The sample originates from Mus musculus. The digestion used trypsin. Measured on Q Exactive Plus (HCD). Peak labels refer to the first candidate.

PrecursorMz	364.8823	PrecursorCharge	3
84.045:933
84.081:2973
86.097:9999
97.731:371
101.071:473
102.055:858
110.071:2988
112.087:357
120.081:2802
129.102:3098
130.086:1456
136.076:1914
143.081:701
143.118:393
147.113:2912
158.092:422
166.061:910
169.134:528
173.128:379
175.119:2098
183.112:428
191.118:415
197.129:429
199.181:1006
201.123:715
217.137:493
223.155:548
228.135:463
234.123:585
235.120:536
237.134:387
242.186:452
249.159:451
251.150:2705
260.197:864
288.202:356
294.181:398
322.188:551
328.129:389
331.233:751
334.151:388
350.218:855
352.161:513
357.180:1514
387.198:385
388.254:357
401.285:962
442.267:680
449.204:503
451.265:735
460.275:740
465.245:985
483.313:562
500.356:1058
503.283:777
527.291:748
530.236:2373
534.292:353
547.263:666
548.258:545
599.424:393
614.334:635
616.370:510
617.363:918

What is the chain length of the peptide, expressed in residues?
The peptide is 9 residues long.

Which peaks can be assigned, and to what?
y1	147.113
y2	260.197
y3	331.233
y4	460.275
b2	242.186
b4	534.292
y1-H2O	129.102
y1-NH3	130.086
y4-H2O	442.267
immonium E-H2O	84.045
immonium K-NH3	84.081
immonium L/I	86.097
immonium E	102.055
immonium Y	136.076

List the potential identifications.
LKYEVEALK
Confidence: 0.99
Alternatives: n/a

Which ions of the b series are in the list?
b2 and b4.